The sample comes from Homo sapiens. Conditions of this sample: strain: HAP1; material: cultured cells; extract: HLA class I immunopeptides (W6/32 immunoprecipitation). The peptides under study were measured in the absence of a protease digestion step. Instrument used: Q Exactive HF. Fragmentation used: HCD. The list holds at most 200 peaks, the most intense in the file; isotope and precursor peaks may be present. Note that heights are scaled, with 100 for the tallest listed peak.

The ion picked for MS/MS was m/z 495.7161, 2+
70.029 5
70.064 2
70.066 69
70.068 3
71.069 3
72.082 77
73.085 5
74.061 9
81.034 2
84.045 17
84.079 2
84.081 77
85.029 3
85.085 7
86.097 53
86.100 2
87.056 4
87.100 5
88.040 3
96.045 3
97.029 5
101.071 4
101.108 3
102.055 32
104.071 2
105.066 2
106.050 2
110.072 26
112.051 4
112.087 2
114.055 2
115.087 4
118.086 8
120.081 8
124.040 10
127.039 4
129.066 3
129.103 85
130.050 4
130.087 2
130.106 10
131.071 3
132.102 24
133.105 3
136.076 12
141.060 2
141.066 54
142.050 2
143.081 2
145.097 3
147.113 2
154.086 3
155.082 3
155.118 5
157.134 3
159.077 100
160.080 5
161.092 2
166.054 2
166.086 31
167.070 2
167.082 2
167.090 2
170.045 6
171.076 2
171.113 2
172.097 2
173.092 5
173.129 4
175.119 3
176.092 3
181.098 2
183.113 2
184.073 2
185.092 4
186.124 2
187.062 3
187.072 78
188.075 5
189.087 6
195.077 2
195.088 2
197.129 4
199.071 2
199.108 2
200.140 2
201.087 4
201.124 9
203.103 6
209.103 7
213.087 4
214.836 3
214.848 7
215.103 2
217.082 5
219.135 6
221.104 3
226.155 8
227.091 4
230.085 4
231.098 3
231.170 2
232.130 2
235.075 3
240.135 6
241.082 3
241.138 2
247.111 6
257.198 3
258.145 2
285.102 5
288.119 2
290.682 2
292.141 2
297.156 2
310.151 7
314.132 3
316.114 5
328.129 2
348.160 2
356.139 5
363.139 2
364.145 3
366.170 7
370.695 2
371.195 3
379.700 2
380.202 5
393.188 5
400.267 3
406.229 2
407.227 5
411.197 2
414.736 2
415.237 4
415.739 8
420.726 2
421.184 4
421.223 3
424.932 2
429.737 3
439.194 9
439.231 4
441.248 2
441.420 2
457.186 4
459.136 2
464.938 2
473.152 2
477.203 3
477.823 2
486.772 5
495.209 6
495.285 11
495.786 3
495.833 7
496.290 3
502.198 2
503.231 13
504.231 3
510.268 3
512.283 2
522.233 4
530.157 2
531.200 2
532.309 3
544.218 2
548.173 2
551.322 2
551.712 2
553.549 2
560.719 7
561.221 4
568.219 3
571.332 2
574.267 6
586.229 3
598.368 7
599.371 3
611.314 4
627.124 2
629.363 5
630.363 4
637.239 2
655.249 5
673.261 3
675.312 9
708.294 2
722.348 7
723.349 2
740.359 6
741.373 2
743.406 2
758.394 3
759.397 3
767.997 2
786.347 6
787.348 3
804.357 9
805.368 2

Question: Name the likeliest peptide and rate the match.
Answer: GEETAHM[+15.9949]SL (secure, 99%)

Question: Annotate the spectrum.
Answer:
- 74.061: imm. T
- 84.045: imm. E-H2O
- 86.097: imm. L/I
- 87.100: imm. L/I M+1
- 102.055: imm. E
- 110.072: imm. H
- 132.102: y1
- 133.105: y1 M+1
- 159.077: a2
- 160.080: a2 M+1
- 187.072: b2
- 188.075: b2 M+1
- 201.124: y2-H2O
- 219.135: y2
- 288.119: a3
- 292.141: int TAH-H2O
- 310.151: int TAH
- 316.114: b3
- 348.160: y3-H2O
- 356.139: int AHM[+15.9949]
- 366.170: y3
- 439.194: int ETAH
- 439.231: y4-CH4SO
- 457.186: int TAHM[+15.9949]
- 503.231: y4
- 504.231: y4 M+1
- 510.268: y5-CH4SO
- 574.267: y5
- 611.314: y6-CH4SO
- 675.312: y6
- 708.294: b7-CH4SO
- 740.359: y7-CH4SO
- 786.347: y7-H2O
- 787.348: y7-H2O M+1
- 804.357: y7

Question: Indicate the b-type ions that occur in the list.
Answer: b2 and b3.

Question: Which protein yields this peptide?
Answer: Replication factor C subunit 1 (RFC1, P35251), residues 859 to 867.

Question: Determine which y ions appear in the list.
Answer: y1, y2, y3, y4, y5, y6 and y7.

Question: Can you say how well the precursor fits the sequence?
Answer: A theoretical m/z of 495.7135 puts the error at +5.3 ppm.